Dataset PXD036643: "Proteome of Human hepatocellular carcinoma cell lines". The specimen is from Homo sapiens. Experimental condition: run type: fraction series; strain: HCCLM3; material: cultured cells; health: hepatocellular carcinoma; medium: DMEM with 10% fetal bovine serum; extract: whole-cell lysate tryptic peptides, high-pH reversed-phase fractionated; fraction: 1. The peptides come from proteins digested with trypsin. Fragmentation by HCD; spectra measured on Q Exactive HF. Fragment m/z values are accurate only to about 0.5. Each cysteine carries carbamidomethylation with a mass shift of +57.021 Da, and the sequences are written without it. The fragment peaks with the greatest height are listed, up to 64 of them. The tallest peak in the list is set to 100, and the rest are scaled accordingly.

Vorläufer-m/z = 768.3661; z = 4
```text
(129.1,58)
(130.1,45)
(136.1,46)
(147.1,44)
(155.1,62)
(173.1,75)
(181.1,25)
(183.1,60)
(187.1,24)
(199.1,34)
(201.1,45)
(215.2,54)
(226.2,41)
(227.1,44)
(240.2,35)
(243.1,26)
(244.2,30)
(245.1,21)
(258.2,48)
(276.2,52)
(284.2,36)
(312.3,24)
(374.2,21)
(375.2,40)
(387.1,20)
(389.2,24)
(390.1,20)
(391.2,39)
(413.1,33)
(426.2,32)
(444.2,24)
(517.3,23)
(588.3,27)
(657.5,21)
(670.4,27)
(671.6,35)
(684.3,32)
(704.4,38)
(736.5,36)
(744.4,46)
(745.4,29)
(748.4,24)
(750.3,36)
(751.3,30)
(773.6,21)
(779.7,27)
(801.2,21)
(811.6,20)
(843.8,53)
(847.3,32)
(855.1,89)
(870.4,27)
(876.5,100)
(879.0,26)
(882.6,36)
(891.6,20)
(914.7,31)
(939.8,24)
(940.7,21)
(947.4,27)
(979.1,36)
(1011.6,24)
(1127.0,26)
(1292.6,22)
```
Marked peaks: 129.1 y1-H2O | 147.1 y1 | 173.1 a2 | 183.1 b2-H2O | 201.1 b2 | 276.2 y2 | 375.2 y3 | 444.2 b4 | 657.5 b12^2 | 670.4 b6 | 736.5 y12^2 | 748.4 y6 | 843.8 y14^2 or y22^3 | 876.5 y23^3 | 879.0 y15^2 | 914.7 y16^2
Assignment: EAENPEGEEKEAATLEVERPLPM(+15.99)EVEK at M+1
Confidence: high, 90%
Mods: oxidation on M23
Bonds covered: 10 of 26
Taxon: Homo sapiens
Residues the ladder does not order: E1-A2, E3-N4, P5-E6, G7-E11, A13-L15, E16-L21, P22-E24